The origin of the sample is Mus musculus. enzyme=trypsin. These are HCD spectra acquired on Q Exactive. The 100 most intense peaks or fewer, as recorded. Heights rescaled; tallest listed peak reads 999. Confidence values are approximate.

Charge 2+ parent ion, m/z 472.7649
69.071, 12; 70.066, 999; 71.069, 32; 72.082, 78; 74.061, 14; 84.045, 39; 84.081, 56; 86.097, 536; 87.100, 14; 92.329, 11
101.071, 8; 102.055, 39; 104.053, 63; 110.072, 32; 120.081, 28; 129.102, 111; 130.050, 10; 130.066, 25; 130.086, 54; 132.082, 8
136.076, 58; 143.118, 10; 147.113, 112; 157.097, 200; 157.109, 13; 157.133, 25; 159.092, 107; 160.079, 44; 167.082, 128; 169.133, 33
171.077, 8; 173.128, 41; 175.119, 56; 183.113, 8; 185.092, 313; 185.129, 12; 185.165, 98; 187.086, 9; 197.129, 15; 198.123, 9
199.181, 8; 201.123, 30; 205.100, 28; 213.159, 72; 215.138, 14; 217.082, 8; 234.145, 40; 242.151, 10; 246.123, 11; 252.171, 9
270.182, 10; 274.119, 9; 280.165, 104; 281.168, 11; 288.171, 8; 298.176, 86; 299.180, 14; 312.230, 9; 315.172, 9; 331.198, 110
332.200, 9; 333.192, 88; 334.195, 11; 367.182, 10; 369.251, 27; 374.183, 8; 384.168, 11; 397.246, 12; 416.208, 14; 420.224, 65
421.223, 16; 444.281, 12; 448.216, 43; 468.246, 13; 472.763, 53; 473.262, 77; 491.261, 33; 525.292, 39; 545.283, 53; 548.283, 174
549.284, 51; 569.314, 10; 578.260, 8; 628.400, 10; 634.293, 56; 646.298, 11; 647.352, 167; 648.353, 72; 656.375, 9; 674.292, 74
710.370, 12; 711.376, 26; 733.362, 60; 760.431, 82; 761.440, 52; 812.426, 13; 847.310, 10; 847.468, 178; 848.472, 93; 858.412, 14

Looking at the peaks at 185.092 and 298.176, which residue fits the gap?
The gap comes to 113.084. The residue that fits is leucine or isoleucine (L/I), residue mass 113.084.

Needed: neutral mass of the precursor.
The m/z less the proton mass (1.00728), all multiplied by 2, is 943.515 Da.

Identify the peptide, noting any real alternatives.
PSIVGASWK
ID confidence: secure, 99%
Other candidates: none

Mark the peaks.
{"70.066": "immonium P", "71.069": "immonium P isotope", "72.082": "immonium V", "84.081": "immonium K-NH3", "86.097": "immonium L/I", "87.100": "immonium L/I isotope", "129.102": "y1-H2O", "130.086": "y1-NH3", "147.113": "y1", "157.097": "a2", "159.092": "immonium W", "167.082": "b2-H2O", "173.128": "SI-CO internal", "183.113": "SI-H2O internal", "185.092": "b2", "185.165": "IV-CO internal", "201.123": "SI internal", "213.159": "IV internal", "246.123": "SW-CO internal", "270.182": "a3", "274.119": "SW internal", "280.165": "b3-H2O", "281.168": "b3-H2O isotope", "298.176": "b3", "299.180": "b3 isotope", "315.172": "y6-H2O^2+", "333.192": "y2", "334.195": "y2 isotope", "369.251": "a4", "397.246": "b4", "420.224": "y3", "421.223": "y3 isotope", "472.763": "parent^2+", "491.261": "y4", "548.283": "y5", "549.284": "y5 isotope", "647.352": "y6", "648.353": "y6 isotope", "760.431": "y7", "761.440": "y7 isotope", "847.468": "y8", "848.472": "y8 isotope"}

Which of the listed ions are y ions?
y1, y2, y3, y4, y5, y6, y7 and y8.

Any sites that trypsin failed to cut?
Zero missed sites.

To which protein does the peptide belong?
Fatty acyl-CoA reductase 1 (Far1, Q922J9), residues 229 to 237.